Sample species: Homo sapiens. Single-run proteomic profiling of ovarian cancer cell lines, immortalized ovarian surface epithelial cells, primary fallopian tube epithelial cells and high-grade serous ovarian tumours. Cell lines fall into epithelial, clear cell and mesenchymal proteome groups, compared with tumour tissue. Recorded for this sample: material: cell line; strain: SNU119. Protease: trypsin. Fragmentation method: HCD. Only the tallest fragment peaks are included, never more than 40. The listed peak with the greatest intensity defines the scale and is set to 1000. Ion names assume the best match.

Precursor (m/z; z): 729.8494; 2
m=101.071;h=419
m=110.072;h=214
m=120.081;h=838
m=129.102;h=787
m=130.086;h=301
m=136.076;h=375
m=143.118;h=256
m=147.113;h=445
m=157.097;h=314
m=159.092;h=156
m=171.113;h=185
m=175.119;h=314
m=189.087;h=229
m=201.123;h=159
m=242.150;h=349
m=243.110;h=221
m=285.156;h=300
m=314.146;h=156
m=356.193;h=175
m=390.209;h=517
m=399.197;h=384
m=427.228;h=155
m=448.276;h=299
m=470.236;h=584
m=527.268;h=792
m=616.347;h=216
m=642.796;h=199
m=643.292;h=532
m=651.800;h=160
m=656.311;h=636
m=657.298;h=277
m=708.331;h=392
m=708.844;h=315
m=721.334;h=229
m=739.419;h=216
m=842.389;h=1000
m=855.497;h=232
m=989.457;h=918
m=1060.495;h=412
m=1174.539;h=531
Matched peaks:
175.119  y1 +R
390.209  y4 +GAS
527.268  y5 +H
656.311  y6 +E
842.389  y7 +W
989.457  y8 +F
1060.495  y9 +A
1174.539  y10 +N
651.800  y11^2+ +Q
157.097  b1 +[Carbamyl]-L
285.156  b2 +Q
399.197  b3 +N
470.236  b4 +A
642.796  b11^2+
643.292  y11-NH3^2+
129.102  a1
721.334  p-NH3^2+
243.110  int. QN
314.146  int. QNA
101.071  immonium Q
110.072  immonium H
120.081  immonium F
159.092  immonium W
Best match: [Carbamyl]-LQNAFWEHGASR
Assignment confidence: 99%
Lower-ranked matches: none found
Modifications: carbamylation on the N-terminus
Formula: C64H91N21O19
Theoretical neutral mass: 1457.6800 Da
Precursor mass error: +2.9 ppm
Share of listed intensity explained: 70%
Bonds covered: 9 of 11
Source protein: RelA-associated inhibitor (PPP1R13L, Q8WUF5)
Residues: 378-389
Species: Homo sapiens
Neutral mass: 1457.684 Da